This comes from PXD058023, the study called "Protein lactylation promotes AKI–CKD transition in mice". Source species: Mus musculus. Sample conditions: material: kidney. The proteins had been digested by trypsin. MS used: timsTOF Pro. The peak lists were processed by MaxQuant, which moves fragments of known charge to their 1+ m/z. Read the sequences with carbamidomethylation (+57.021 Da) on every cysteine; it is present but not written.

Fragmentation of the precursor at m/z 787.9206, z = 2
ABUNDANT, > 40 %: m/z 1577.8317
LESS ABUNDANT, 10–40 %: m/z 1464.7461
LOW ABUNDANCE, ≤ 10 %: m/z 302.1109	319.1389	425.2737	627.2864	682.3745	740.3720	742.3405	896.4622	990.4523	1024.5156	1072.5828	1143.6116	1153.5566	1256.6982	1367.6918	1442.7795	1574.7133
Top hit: NVRPDYLK(hib)AIWN - 0.40
Marked peaks: 302.1109 = y_2-NH3; 319.1389 = y_2; 1072.5828 = b_8; 1143.6116 = b_9; 1256.6982 = b_10; 1442.7795 = b_11